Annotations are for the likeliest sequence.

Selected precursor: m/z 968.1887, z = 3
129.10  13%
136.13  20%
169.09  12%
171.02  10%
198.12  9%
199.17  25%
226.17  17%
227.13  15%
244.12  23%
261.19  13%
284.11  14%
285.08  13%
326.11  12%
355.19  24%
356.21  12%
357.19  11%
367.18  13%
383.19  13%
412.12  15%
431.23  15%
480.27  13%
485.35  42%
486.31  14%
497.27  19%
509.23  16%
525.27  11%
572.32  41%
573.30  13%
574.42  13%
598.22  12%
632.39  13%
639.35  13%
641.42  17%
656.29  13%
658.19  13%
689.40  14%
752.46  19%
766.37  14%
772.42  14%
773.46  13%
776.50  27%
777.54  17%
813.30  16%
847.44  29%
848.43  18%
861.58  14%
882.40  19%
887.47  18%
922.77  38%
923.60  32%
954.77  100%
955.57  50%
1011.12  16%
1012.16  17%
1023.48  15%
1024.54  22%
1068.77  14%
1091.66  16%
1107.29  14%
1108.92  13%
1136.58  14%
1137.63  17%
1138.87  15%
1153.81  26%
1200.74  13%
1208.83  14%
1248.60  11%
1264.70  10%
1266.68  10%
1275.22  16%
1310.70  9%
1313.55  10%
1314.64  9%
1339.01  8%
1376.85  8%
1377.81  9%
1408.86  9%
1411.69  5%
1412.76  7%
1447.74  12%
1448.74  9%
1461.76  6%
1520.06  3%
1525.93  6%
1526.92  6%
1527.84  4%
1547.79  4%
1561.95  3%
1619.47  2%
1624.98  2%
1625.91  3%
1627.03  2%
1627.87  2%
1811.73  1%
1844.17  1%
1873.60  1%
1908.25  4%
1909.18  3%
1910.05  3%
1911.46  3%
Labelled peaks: 431.23: y3+, 1023.48: y8+, 1136.58: y9+, 1264.70: y10+, 1411.69: y11+, 1525.93: y12+, 1624.98: y13+, 813.30: y13++, 1908.25: y16+, 954.77: y16++, 1011.12: y17++, 1339.01: y23++, 355.19: b3+, 598.22: b5+, 882.40: b8+, 1377.81: b13+, 689.40: b13++, 129.10: y1-H2O+, 199.17: a2+, 136.13: immonium Y, 1526.92: y12+ 13C, 1909.18: y16+ 13C
Call: LLQDQGLNIPSVVNFQIISTYKHM(ox)K, confident, 98%
PTMs: oxidation on M24 | Bond coverage: 12 of 24 | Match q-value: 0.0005 | From protein: Zinc finger CCCH-type antiviral protein 1-like (ZC3HAV1L, Q96H79) | Location: 221-245 | Organism: Homo sapiens | Residues whose order the peaks leave open: D4-Q5, G6-N8, P10-V12, I18-K22, H23-K25

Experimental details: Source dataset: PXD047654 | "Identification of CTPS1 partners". organism=Homo sapiens. Sample conditions: strain: HEK293T; material: cells; extract: GFP-Trap immunoprecipitate, on-bead tryptic digest. Proteolytic enzyme: trypsin. Spectra from Orbitrap Fusion, fragmentation method HCD. The fragment scans are low resolution (about ±0.5 m/z).